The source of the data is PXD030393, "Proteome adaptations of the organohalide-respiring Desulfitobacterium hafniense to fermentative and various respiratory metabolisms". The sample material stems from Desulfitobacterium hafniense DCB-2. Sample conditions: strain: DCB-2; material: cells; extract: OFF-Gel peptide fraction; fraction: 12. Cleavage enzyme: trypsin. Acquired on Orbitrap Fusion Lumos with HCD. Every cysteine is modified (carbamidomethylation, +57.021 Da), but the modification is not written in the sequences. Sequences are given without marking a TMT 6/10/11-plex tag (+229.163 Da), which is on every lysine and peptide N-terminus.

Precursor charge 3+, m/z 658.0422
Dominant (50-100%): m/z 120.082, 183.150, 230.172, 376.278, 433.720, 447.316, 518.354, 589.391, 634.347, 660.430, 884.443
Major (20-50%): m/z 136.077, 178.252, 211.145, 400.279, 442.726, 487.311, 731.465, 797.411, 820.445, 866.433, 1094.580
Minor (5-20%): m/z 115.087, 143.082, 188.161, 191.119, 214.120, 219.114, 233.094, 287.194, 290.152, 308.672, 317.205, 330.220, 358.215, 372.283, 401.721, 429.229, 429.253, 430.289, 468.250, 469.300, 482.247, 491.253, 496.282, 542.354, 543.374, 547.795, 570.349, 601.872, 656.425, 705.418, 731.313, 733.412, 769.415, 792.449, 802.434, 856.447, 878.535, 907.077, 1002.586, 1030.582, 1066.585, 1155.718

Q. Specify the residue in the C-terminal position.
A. K (lysine).

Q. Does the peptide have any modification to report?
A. Yes, the peptide is modified: oxidation on M4.

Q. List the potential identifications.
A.
- GISM(ox)YSPLFAAAAAK (0.99)

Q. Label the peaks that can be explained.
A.
447.316,y2
884.443,b6
518.354,y3
376.278,y1
589.391,y4
230.172,tag ion
634.347,b4
183.150,PL-CO internal
660.430,y5
120.082,F immonium
1094.580,b8
866.433,b6-H2O
820.445,b6-CH4SO
136.077,Y immonium
211.145,PL internal
731.465,y6
797.411,b5
487.311,b3
400.279,b2
570.349,b4-CH4SO
358.215,PLF internal
1030.582,b8-CH4SO
878.535,y7
469.300,b3-H2O
733.412,b5-CH4SO
219.114,FA internal
143.082,AA internal
430.289,y2-NH3
191.119,FA-CO internal
372.283,a2
1066.585,a8
214.120,AAA internal
115.087,AA-CO internal
290.152,FAA internal
856.447,a6
769.415,a5
429.253,PLFA internal
287.194,b1

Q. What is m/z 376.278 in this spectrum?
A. m/z: 376.278 | Ion: y1 | Description: the last residue (K), charge 1+